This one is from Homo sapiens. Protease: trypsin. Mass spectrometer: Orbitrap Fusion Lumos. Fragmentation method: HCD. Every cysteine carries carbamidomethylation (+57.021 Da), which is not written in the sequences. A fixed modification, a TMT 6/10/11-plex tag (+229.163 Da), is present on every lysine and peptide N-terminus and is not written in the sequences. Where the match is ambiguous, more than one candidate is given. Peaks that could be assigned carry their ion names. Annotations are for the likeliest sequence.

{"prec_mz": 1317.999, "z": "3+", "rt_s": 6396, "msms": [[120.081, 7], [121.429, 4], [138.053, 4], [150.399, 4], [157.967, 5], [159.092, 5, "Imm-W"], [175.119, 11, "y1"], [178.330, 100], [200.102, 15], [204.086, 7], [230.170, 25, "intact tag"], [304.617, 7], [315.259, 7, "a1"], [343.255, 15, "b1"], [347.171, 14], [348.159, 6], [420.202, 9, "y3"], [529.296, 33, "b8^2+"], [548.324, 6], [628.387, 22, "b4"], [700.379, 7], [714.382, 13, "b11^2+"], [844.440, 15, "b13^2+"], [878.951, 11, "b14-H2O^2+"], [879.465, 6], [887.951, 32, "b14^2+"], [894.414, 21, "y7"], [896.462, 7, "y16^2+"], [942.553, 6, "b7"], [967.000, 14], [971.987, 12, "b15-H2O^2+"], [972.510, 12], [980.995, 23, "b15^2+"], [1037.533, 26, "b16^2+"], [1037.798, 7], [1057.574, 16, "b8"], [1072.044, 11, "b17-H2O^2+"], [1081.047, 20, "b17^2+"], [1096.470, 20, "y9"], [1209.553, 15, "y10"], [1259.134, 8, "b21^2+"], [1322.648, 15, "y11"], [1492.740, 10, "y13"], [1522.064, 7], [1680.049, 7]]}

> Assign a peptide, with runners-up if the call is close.
IIGDGTRDPCLPYSWISPTTGIIISDLTMEMNR
Chance of being right: 99%